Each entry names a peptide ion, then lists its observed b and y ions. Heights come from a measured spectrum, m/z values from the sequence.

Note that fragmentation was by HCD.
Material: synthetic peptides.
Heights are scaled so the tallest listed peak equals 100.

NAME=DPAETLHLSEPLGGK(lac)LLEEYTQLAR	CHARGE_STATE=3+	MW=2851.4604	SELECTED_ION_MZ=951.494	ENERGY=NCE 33
#mass Height Annotation
175.119 21.6 y1
213.087 6.5 b2
246.156 14.4 y2
284.124 6.5 b3
359.240 13.6 y3
382.682 0.7 b7(2+)
413.167 4.6 b4
439.224 1.1 b8(2+)
487.299 15.1 y4
514.214 4.0 b5
547.262 1.5 b10(2+)
588.346 24.7 y5
595.788 6.4 b11(2+)
627.298 3.7 b6
652.330 0.8 b12(2+)
680.841 1.0 b13(2+)
709.352 2.3 b14(2+)
751.410 41.8 y6
764.357 14.5 b7
809.410 13.9 b15(2+)
865.952 3.7 b16(2+)
877.441 21.2 b8
880.452 56.3 y7
922.494 0.8 b17(2+)
964.473 12.1 b9
1009.495 100.0 y8
1093.516 39.1 b10
1122.579 91.5 y9
1190.569 1.9 b11
1235.663 49.7 y10
1303.653 14.5 b12
1320.698 4.6 y23(2+)
1360.674 6.6 b13
1417.696 15.3 b14
1492.801 5.8 y12
1549.822 13.3 y13
1617.812 11.3 b15
1662.906 1.6 y14
1730.896 4.1 b16
1759.959 1.8 y15

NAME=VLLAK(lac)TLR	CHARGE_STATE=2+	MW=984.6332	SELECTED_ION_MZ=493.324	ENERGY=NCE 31
#mass Height Annotation
175.119 15.2 y1
213.160 50.6 b2
288.203 3.3 y2
295.187 1.9 y4(2+)
326.244 5.7 b3
330.706 2.6 y5(2+)
387.248 15.5 y6(2+)
389.251 9.6 y3
443.790 3.7 y7(2+)
589.367 21.2 y4
660.404 65.6 y5
698.445 0.3 b6
773.488 100.0 y6
886.572 12.5 y7

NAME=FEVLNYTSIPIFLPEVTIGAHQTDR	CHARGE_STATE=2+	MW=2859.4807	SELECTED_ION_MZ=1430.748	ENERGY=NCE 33
#mass Height Annotation
277.118 37.7 b2
376.187 26.9 b3
784.370 16.4 y7
1097.570 15.2 y10
1323.665 66.2 y12
1436.749 16.1 y13
1583.818 20.3 y14
1793.954 100.0 y16

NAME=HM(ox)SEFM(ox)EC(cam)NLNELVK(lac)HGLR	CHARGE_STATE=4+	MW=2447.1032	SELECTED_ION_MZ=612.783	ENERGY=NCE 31
#mass Height Annotation
175.119 59.5 y1
228.138 29.7 y5(3+)
251.092 7.6 b4(2+)
285.102 28.6 b2
288.203 34.0 y2
324.626 3.3 b5(2+)
341.703 8.8 y5(2+)
345.224 18.4 y3
372.134 12.1 b3
391.238 6.1 y6(2+)
398.144 11.3 b6(2+)
447.780 4.7 y7(2+)
462.665 7.7 b7(2+)
482.283 53.1 y4
501.176 36.6 b4
625.864 9.0 y10(2+)
648.245 100.0 b5
682.399 33.1 y5
682.886 16.3 y11(2+)
781.468 14.6 y6
795.280 13.2 b6
894.552 11.3 y7
900.940 4.6 y14(2+)
924.323 5.6 b7
1023.595 8.4 y8
1137.637 7.0 y9
1250.722 8.3 y10
1364.765 0.8 y11